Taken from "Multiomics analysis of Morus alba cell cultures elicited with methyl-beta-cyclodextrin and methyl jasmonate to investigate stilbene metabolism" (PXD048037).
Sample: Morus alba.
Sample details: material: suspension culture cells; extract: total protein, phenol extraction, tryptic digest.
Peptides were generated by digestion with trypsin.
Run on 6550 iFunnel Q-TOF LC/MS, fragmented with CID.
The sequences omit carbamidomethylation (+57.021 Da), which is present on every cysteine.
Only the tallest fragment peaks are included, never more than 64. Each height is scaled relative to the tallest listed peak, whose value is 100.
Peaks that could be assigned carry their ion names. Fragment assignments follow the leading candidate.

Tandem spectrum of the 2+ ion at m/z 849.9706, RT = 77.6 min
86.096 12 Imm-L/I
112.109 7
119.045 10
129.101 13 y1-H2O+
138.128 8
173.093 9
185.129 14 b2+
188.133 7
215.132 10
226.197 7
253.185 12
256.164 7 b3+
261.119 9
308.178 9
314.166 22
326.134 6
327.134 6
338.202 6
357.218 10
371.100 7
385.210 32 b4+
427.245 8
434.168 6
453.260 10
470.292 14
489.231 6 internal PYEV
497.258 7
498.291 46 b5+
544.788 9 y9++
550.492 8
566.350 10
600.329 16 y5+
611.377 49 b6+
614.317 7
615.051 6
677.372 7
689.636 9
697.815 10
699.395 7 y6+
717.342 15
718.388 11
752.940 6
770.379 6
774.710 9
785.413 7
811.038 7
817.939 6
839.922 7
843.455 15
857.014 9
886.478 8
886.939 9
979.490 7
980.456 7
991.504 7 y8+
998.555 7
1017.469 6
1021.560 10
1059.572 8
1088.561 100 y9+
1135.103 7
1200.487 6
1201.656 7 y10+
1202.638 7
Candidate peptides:
1. AIAELIPYEVPNIEK: 0.99
Chemical formula: C79H127N17O24
Explained intensity: 43%
Backbone bonds with an ion: 8 of 14
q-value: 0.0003
Observed mass: 1697.927 Da
Order not shown by the fragments: A1-I2, Y8-E9, P11-K15